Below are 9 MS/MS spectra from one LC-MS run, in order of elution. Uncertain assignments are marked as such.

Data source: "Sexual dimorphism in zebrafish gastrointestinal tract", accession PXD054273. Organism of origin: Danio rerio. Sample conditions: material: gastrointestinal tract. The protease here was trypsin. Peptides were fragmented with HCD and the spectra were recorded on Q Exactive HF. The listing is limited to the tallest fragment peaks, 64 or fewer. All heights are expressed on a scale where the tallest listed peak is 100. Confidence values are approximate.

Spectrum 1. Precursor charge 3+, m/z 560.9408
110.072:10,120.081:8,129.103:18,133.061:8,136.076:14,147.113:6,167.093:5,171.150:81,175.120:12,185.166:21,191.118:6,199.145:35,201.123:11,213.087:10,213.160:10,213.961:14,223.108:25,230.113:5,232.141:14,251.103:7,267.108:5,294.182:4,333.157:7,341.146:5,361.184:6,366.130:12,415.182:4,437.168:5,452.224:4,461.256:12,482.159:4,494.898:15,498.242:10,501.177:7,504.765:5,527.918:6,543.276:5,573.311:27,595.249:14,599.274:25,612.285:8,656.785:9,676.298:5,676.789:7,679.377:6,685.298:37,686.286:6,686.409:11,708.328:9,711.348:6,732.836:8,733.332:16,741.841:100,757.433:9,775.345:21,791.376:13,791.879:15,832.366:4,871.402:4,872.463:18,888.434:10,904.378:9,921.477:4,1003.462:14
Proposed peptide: VVLGDH[Carbamidomethyl]DIYNHEGR [probable, 85%]
Explained peaks:
110.07: immonium H
136.08: immonium Y
171.15: a2
175.12: y1
185.17: int(VL-CO)
199.15: b2
213.16: int(VL)
232.14: y2
267.11: int(HE)
361.18: y3
494.90: y12^3+
498.24: y4
527.92: y13^3+
599.27: y9^2+
612.29: y5
656.79: y10^2+
676.30: y11-H2O^2+
676.79: y11-NH3^2+
685.30: y11^2+
732.84: y12-H2O^2+
733.33: y12-NH3^2+
741.84: y12^2+
775.35: y6
791.38: y13^2+
791.88: y13^2+ isotope
871.40: y7-NH3
888.43: y7
1003.46: y8

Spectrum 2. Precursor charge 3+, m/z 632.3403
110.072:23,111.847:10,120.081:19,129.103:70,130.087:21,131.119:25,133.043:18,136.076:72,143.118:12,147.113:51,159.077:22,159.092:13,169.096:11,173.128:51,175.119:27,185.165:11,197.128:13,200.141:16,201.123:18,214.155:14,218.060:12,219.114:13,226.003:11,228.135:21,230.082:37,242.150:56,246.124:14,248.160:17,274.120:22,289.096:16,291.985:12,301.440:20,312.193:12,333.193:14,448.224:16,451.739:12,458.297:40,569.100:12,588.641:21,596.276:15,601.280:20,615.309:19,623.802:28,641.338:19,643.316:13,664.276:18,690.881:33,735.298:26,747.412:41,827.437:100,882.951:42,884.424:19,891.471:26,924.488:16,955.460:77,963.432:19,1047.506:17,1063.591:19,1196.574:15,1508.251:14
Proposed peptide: IQC[Carbamidomethyl]LVEH[Carbamidomethyl]ASLTQPLTK [possible, 50%]; IQC[Carbamidomethyl]LVE[Carbamidomethyl]HASLTQPLTK [unlikely, 20%]
The fragments leave the site open.
Explained peaks (top candidate):
110.07: immonium H
129.10: y1-H2O
130.09: y1-NH3
133.04: immonium C(cam)
147.11: y1
214.16: a2
242.15: b2
248.16: y2
312.19: int(PLT)
458.30: y4
641.34: y11^2+
690.88: y12^2+
747.41: y13^2+
827.44: y14^2+
882.95: y15-NH3^2+
891.47: y15^2+

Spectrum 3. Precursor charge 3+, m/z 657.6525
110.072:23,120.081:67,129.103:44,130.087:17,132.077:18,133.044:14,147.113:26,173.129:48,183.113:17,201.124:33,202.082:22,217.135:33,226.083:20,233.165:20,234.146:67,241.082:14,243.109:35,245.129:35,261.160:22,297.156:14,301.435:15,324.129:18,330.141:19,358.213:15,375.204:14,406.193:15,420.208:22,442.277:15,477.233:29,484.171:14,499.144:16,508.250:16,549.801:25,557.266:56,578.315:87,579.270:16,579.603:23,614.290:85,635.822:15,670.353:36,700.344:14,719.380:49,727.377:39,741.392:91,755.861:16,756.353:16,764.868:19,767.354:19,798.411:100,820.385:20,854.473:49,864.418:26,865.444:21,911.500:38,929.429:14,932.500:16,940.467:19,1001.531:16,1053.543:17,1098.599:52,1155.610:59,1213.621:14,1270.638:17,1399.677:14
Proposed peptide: ISNQEEDPFIAIHAD[Carbamidomethyl]SK [unlikely, 30%]; ISNQEED[Carbamidomethyl]PFIAIHADSK [unlikely, 25%]; ISNQEEDPFIAIH[Carbamidomethyl]ADSK [unlikely, 10%]; ISNQEE[Carbamidomethyl]DPFIAIHADSK [unlikely, 5%]
The fragments leave the site open.
Explained peaks (top candidate):
110.07: immonium H
120.08: immonium F
129.10: y1-H2O
130.09: y1-NH3
147.11: y1
173.13: a2
183.11: b2-H2O
201.12: b2
202.08: int(SN)
217.14: int(PF-CO)
233.17: int(FI-CO)
234.15: y2
243.11: int(NQ)
245.13: int(PF)
261.16: int(FI)
297.16: b3-H2O
330.14: int(SNQ)
358.21: int(PFI)
406.19: y3
477.23: y4
578.32: y10^2+
614.29: y5
635.82: y11^2+
700.34: y12^2+
727.38: y6
755.86: y13-H2O^2+
756.35: y13-NH3^2+
764.87: y13^2+
798.41: y7
820.39: y14-NH3^2+
911.50: y8
929.43: y16^2+
1155.61: y10
1270.64: y11
1399.68: y12

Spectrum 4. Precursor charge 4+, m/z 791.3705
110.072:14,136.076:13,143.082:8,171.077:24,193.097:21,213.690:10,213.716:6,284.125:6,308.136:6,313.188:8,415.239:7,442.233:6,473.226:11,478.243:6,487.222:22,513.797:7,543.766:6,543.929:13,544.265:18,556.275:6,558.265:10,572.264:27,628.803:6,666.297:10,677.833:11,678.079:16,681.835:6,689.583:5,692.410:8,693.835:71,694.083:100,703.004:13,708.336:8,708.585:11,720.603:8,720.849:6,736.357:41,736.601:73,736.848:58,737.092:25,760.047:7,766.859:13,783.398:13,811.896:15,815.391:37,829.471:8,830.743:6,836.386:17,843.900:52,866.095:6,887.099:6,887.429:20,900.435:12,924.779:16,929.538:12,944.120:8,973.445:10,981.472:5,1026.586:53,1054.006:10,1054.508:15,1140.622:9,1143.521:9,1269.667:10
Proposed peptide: GYP[Oxidation]GP[Oxidation]P[Oxidation]GPDGIP[Oxidation]GHIGPP[Oxidation]GPSSM[Oxidation]DHGFLVTR [unlikely, 15%]; GYP[Oxidation]GPP[Oxidation]GP[Oxidation]DGIP[Oxidation]GHIGPP[Oxidation]GPSSM[Oxidation]DHGFLVTR [unlikely, 15%]
The fragments leave the site open.
Explained peaks (top candidate):
110.07: immonium H
136.08: immonium Y
193.10: a2
284.13: int(P[Oxidation]GP[Oxidation])
308.14: int(P[Oxidation]GH)
415.24: y7^2+
478.24: int(P[Oxidation]GHIG)
543.93: y15^3+
544.27: y15^3+ isotope
681.84: y12^2+
692.41: y6
703.00: y20^3+
766.86: y14^2+
815.39: y15^2+
829.47: y7
843.90: y16^2+
887.10: y26^3+
900.44: y17^2+
924.78: y27^3+
981.47: y29^3+
1054.01: y20^2+
1054.51: y20^2+ isotope

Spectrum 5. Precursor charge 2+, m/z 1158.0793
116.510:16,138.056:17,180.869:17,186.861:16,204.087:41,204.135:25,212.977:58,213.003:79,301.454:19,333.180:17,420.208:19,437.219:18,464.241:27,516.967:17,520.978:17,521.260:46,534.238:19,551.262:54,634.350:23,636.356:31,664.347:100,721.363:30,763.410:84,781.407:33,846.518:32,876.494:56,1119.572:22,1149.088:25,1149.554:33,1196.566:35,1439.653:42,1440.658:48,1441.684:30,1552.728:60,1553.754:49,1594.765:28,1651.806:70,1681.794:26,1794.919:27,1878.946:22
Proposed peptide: LGEHNIVINEGTEQFITSEK[Carbamidomethyl] [possible, 40%]; LGEHNIVINEGTEQFITSE[Carbamidomethyl]K [unlikely, 30%]
The fragments leave the site open.
Explained peaks (top candidate):
204.14: y1
333.18: y2
420.21: y3
437.22: b4
521.26: y4
534.24: b5-NH3
551.26: b5
634.35: y5
664.35: b6
763.41: b7
781.41: y6
876.49: b8
1119.57: b10
1149.09: parent-H2O^2+
1149.55: parent-NH3^2+
1196.57: y10
1439.65: y12
1440.66: y12 isotope
1552.73: y13
1651.81: y14
1681.79: b15
1794.92: b16
1878.95: y16

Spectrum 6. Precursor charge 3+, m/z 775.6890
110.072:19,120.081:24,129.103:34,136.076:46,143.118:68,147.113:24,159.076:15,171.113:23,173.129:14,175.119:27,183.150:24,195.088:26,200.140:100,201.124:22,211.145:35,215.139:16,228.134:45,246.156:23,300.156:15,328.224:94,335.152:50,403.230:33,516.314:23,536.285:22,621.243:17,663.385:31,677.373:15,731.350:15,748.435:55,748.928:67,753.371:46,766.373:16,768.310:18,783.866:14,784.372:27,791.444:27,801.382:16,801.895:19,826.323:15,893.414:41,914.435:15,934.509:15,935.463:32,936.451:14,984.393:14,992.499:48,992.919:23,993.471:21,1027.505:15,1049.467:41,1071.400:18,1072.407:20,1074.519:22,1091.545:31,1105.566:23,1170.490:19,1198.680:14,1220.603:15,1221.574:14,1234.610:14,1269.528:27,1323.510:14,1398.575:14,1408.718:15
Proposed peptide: [Carbamidomethyl]-GILGYTEHQVVSTDFNGDC[Carbamidomethyl]R [likely, 70%]
Explained peaks:
110.07: immonium H
120.08: immonium F
136.08: immonium Y
175.12: y1
200.14: a2
228.13: b2
335.15: y2
621.24: y5
768.31: y6
984.39: y8
992.92: y17^2+
1049.47: y18^2+
1071.40: y9
1072.41: y9 isotope
1170.49: y10
1269.53: y11

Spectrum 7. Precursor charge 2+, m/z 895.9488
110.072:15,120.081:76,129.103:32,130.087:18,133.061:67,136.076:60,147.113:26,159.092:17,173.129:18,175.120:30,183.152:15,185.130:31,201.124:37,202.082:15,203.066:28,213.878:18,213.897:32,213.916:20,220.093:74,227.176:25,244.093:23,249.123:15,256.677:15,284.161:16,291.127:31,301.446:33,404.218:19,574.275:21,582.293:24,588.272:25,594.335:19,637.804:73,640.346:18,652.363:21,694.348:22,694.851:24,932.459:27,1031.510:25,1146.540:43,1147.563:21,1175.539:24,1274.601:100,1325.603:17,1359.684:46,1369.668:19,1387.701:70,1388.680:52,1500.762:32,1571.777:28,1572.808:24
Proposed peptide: VTELRDW[Dioxidation]VDQILASN [probable, 85%]
Explained peaks:
133.06: y1
159.09: immonium W
173.13: a2
185.13: int(LA)
201.12: b2
202.08: y2-H2O
203.07: y2-NH3
220.09: y2
227.18: int(IL)
244.09: int(DQ)
291.13: y3
404.22: y4
637.80: b10^2+
694.35: b11^2+
694.85: b11^2+ isotope
932.46: b7
1031.51: b8
1146.54: b9
1175.54: y10-NH3
1274.60: b10
1359.68: a11
1369.67: b11-H2O
1387.70: b11
1500.76: b12
1571.78: b13

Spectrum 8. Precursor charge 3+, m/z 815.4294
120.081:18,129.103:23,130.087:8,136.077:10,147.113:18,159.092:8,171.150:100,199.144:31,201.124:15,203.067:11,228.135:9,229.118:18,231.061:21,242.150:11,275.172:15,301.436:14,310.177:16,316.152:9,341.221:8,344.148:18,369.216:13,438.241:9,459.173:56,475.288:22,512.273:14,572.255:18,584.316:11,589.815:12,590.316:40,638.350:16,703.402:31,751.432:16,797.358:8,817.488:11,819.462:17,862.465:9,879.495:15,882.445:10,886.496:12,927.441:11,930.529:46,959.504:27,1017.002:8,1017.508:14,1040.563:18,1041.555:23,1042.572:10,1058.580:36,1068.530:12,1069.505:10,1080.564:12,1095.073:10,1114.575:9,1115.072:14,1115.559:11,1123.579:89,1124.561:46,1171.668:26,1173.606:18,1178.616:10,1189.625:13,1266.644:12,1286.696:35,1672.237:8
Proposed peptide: VVGGVDVRPNSWPW[Oxidation]QISLQYK [possible, 55%]; VVGGVDVRPNSWP[Oxidation]WQISLQYK [unlikely, 20%]
The fragments leave the site open.
Explained peaks (top candidate):
129.10: y1-H2O
130.09: y1-NH3
136.08: immonium Y
147.11: y1
159.09: immonium W
171.15: a2
199.14: b2
310.18: y2
438.24: y3
589.82: y9^2+
638.35: y5
751.43: y6
862.47: b9-NH3
879.50: b9
959.50: y15^2+
1017.00: y16^2+
1017.51: y16^2+ isotope
1080.56: b11
1095.07: y18^2+
1114.58: y19-H2O^2+
1115.07: y19-NH3^2+
1123.58: y19^2+
1178.62: y9
1266.64: b12

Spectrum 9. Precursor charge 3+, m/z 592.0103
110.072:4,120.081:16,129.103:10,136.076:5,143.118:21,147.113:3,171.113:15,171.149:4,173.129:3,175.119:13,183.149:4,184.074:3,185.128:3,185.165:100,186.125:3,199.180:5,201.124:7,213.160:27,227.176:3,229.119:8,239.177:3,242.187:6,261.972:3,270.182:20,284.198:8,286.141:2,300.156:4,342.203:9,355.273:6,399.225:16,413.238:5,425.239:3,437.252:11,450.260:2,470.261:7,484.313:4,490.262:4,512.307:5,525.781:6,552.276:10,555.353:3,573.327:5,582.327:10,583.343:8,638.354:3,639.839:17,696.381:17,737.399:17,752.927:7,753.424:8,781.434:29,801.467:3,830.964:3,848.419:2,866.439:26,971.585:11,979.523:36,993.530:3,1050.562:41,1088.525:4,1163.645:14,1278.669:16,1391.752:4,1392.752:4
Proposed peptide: LVGLLDLALEK[Carbamidomethyl]DYVR [likely, 70%]
Explained peaks:
136.08: immonium Y
143.12: int(GL-CO)
171.11: int(GL)
175.12: y1
185.13: int(LA)
185.17: a2
199.18: int(LL-CO)
201.12: int(LD-CO)
213.16: b2
227.18: int(LL)
229.12: int(LD)
242.19: a3
270.18: b3
284.20: int(GLL)
300.16: int(DLA)
342.20: int(LLD)
399.23: int(GLLD)
413.24: int(LDLA)
437.25: y3
490.26: y7^2+
525.78: y8^2+
552.28: y4
582.33: y9^2+
639.84: y10^2+
696.38: y11^2+
737.40: y5
752.93: y12^2+
753.42: y12^2+ isotope
781.43: y13^2+
830.96: y14^2+
866.44: y6
979.52: y7
1050.56: y8
1163.65: y9
1278.67: y10
1391.75: y11
1392.75: y11 isotope